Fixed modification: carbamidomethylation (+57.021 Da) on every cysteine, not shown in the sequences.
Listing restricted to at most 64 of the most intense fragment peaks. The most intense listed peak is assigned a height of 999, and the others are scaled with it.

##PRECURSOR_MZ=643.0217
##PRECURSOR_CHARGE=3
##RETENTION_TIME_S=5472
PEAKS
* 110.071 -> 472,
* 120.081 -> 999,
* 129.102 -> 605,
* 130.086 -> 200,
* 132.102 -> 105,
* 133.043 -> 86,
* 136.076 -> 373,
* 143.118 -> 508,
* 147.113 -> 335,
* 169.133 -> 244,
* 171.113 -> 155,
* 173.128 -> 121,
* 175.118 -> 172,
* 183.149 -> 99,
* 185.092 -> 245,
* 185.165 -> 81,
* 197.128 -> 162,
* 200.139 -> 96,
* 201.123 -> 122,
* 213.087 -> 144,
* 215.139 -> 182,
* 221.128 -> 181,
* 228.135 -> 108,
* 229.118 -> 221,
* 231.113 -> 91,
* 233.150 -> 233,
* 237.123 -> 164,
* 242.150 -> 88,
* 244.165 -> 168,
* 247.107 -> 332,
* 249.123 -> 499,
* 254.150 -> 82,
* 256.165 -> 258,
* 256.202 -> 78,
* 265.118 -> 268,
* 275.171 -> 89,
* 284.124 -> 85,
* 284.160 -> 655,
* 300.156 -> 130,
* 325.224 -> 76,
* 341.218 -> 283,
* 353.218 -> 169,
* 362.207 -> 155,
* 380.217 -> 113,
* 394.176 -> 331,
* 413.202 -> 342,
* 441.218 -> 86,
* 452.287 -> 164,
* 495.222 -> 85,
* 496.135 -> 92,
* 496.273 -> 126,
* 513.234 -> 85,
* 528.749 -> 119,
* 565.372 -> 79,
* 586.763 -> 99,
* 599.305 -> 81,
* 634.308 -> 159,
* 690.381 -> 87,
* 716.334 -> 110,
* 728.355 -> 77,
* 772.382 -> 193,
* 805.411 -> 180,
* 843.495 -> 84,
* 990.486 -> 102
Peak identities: 147.113 y1 | 275.171 y2 | 690.381 y6 | 805.411 y7 | 990.486 y9 | 171.113 b2 | 129.102 y1-H2O | 130.086 y1-NH3 | 143.118 a2
Call: GLPVGVVLTTGQDSQSIQK (prob. 0.90)
Formula: C83H143N23O29 | Monoisotopic mass: 1926.0422 Da | Mass error: +0.6 ppm | Cleavages seen: 6 of 18 | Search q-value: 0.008 | Precursor neutral mass: 1926.043 Da | Order not fixed by the main ion series: G1-L2, P3-T10, G11-Q12, S14-I17

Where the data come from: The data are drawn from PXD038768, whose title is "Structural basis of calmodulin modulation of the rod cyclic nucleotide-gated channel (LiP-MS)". Material from Bos taurus was analysed. Sample conditions: material: rod outer segment membranes. The digest was prepared with trypsin. For these measurements the instrument was Orbitrap Exploris 480 and fragmentation was done by HCD.